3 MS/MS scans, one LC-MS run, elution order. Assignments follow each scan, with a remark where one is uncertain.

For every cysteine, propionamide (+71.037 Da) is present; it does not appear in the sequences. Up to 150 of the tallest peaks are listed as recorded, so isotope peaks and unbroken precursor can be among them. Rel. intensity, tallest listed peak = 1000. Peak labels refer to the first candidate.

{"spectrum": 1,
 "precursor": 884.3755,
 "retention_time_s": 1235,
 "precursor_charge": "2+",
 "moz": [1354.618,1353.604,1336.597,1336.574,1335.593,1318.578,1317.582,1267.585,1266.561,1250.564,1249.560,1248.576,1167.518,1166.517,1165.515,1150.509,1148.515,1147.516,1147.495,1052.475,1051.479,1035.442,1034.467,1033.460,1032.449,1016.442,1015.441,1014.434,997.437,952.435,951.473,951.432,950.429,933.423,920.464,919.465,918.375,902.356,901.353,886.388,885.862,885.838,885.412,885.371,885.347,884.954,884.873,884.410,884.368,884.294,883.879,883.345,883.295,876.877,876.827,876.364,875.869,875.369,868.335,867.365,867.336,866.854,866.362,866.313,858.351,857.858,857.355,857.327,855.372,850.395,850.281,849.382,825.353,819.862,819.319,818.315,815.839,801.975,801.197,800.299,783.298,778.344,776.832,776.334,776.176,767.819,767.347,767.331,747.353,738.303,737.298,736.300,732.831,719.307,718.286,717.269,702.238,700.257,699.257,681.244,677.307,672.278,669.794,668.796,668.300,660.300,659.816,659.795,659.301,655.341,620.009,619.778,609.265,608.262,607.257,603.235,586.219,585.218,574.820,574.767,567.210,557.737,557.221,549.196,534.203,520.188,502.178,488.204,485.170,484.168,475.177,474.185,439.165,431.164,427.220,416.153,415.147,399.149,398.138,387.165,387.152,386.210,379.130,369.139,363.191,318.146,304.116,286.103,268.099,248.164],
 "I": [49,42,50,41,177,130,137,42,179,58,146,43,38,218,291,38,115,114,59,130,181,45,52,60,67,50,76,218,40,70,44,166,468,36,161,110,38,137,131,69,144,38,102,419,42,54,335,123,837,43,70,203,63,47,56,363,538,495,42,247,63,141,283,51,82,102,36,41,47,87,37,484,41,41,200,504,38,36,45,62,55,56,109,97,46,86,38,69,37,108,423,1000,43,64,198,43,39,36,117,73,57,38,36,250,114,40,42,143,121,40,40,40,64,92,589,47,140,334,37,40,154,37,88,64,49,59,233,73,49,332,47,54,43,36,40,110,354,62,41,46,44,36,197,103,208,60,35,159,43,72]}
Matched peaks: 248.164 -> y2 +TK; 363.191 -> y3 +D; 607.257 -> y5 +DE; 736.300 -> y6 +E; 849.382 -> y7 +I; 950.429 -> y8 +T; 1051.479 -> y9 +T; 1165.515 -> y10 +N; 1266.561 -> y11 +T; 1353.604 -> y12 +S; 677.307 -> y12²⁺; 286.103 -> b3 +[Glu->pyro-Glu]-ESS; 415.147 -> b4 +E; 502.178 -> b5 +S; 717.269 -> b7 +TN; 818.315 -> b8 +T; 1032.449 -> b10 +TI; 718.286 -> y6-H2O; 1147.516 -> y10-H2O; 1335.593 -> y12-H2O; 1336.574 -> y12-NH3; 668.300 -> y12-H2O²⁺; 668.796 -> y12-NH3²⁺; 776.334 -> y14-H2O²⁺; 776.832 -> y14-NH3²⁺; 819.862 -> y15-H2O²⁺; 484.168 -> b5-H2O; 585.218 -> b6-H2O; 699.257 -> b7-H2O; 800.299 -> b8-H2O; 901.353 -> b9-H2O; 1014.434 -> b10-H2O; 387.152 -> a4; 474.185 -> a5; 875.369 -> precursor-H2O²⁺; 304.116 -> SSE internal; 416.153 -> b4+i; 485.170 -> b5-H2O+i; 586.219 -> b6-H2O+i; 608.262 -> y5+i; 609.265 -> y5+2i; 700.257 -> b7-H2O+i; 737.298 -> y6+i; 738.303 -> y6+2i; 819.319 -> b8+i; 875.869 -> precursor-H2O²⁺+i; 876.364 -> precursor-H2O²⁺+2i; 902.356 -> b9-H2O+i; 951.432 -> y8+i; 952.435 -> y8+2i; 1015.441 -> b10-H2O+i; 1016.442 -> b10-H2O+2i; 1033.460 -> b10+i; 1034.467 -> b10+2i; 1052.475 -> y9+i; 1148.515 -> y10-H2O+i; 1166.517 -> y10+i; 1167.518 -> y10+2i; 1336.597 -> y12-H2O+i; 1354.618 -> y12+i
Top hit: [Glu->pyro-Glu]-ESSESTNTTIEDEDTK (confidence 60%)
Observed mass: 1766.736 Da

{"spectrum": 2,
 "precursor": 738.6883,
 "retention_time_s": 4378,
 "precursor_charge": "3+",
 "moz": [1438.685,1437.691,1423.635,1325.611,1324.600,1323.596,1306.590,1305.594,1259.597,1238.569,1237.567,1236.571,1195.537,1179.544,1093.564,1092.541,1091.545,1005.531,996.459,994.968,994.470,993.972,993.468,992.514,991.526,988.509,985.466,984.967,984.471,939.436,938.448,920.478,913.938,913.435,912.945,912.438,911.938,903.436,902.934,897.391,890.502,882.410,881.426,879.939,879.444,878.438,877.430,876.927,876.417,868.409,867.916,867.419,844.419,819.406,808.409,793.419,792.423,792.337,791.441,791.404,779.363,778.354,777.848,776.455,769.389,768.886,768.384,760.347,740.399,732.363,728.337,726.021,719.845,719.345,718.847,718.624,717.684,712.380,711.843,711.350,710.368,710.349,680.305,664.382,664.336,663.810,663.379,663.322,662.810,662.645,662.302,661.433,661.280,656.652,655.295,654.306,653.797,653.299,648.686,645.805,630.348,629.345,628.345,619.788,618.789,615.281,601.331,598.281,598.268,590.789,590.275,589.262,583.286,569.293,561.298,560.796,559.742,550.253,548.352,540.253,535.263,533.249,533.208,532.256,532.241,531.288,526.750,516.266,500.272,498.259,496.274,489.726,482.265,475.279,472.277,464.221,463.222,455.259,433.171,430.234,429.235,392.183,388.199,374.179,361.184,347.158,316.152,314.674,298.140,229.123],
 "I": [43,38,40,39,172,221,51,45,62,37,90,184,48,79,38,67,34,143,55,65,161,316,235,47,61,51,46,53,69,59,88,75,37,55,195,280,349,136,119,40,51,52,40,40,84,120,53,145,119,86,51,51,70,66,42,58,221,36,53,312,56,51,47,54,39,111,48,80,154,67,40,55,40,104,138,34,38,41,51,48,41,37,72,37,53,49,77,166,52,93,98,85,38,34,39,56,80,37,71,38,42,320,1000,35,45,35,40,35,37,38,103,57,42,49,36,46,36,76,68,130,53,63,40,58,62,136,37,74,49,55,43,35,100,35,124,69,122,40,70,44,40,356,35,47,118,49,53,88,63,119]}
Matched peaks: 361.184 -> y3 +ADR; 531.288 -> y5 +GI; 628.345 -> y6 +P; 314.674 -> y6²⁺; 791.404 -> y7 +Y; 938.448 -> y8 +M[Oxidation]; 876.417 -> y17²⁺; 911.938 -> y18²⁺ +A; 993.468 -> y19²⁺ +Y; 662.645 -> y19³⁺; 229.123 -> b2 +DL; 392.183 -> b3 +Y; 463.222 -> b4 +A; 661.280 -> b6 +N[Ammonia-loss]T; 760.347 -> b7 +V; 1423.635 -> b14; 1179.544 -> y11-H2O; 590.275 -> y11-H2O²⁺; 1236.571 -> y12-H2O; 618.789 -> y12-H2O²⁺; 1323.596 -> y13-H2O; 662.302 -> y13-H2O²⁺; 1437.691 -> y14-NH3; 718.847 -> y14-H2O²⁺; 768.384 -> y15-H2O²⁺; 768.886 -> y15-NH3²⁺; 819.406 -> y16-NH3²⁺; 844.419 -> y17-CH4SO²⁺; 867.419 -> y17-H2O²⁺; 879.939 -> y18-CH4SO²⁺; 902.934 -> y18-H2O²⁺; 984.471 -> y19-H2O²⁺; 1259.597 -> b13-NH3; 732.363 -> a7; 298.140 -> N[Ammonia-loss]TV internal; 433.171 -> YAN[Ammonia-loss]T internal; 464.221 -> b4+i; 629.345 -> y6+i; 630.348 -> y6+2i; 719.345 -> y14-H2O²⁺+i; 719.845 -> y14-H2O²⁺+2i; 769.389 -> y15-NH3²⁺+i; 867.916 -> y17-H2O²⁺+i; 876.927 -> y17²⁺+i; 877.430 -> y17²⁺+2i; 903.436 -> y18-H2O²⁺+i; 912.438 -> y18²⁺+i; 912.945 -> y18²⁺+2i; 984.967 -> y19-H2O²⁺+i; 985.466 -> y19-H2O²⁺+2i; 993.972 -> y19²⁺+i; 994.470 -> y19²⁺+2i; 994.968 -> y19²⁺+3i; 1237.567 -> y12-H2O+i; 1238.569 -> y12-H2O+2i; 1324.600 -> y13-H2O+i; 1325.611 -> y13-H2O+2i; 1438.685 -> y14-NH3+i
Top hit: DLYAN[Ammonia-loss]TVLSGGTTM[Oxidation]YPGIADR (confidence 35%)
Observed mass: 2213.043 Da

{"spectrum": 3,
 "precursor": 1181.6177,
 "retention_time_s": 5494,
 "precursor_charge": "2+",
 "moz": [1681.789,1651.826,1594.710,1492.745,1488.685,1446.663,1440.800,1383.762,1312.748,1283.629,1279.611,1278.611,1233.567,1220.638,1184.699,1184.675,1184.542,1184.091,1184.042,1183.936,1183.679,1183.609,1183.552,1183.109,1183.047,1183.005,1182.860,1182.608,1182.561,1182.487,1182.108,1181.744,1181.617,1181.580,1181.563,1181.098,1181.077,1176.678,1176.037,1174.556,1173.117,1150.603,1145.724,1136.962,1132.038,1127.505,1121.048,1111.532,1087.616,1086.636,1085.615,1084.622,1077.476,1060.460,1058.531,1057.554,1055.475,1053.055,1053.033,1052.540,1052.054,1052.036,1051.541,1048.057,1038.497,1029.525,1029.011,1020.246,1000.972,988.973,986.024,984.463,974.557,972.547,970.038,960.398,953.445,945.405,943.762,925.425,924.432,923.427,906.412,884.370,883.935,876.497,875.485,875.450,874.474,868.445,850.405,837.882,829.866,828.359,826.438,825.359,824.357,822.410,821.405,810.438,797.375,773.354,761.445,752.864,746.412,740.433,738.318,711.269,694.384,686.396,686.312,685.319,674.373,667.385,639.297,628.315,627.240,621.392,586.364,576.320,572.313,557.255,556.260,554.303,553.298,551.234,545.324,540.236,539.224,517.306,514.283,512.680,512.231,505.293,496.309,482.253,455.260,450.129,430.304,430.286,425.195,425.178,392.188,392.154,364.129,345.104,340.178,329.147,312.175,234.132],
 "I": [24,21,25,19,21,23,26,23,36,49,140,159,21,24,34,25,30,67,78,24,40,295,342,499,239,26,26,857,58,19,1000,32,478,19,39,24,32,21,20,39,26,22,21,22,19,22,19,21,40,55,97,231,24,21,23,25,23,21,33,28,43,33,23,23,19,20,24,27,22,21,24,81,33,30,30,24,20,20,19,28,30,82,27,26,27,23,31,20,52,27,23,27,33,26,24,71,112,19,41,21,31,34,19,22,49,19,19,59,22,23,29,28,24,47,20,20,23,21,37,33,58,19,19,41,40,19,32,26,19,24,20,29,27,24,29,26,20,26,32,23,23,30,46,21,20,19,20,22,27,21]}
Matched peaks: 392.188 -> y3 +ACK; 576.320 -> y5 +AL; 746.412 -> y7 +GI; 874.474 -> y9 +GA; 1084.622 -> y11 +PL; 1183.679 -> y12 +V; 425.178 -> b3 +NFY; 539.224 -> b5 +GG; 711.269 -> b7 +N[Deamidated]G; 824.357 -> b8 +I; 923.427 -> b9 +V; 1278.611 -> b13; 906.412 -> b9-NH3; 1173.117 -> precursor-NH3²⁺; 825.359 -> b8+i; 924.432 -> b9+i; 1279.611 -> b13+i
Top hit: NFYGGN[Deamidated]GIVGAQVPLGAGIALACK (confidence 85%)
Calculated mass: 2361.2151 Da; Precursor error: +2.4 ppm; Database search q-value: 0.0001; Observed mass: 2361.221 Da; Order taken from the database: N1-Y3, N6-G7, G10-Q12, P14-L15, G16-A17, G18-I19, A20-L21, A22-K24

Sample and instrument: The sample was prepared from Homo sapiens. Cleaved with trypsin. The data come from timsTOF Pro.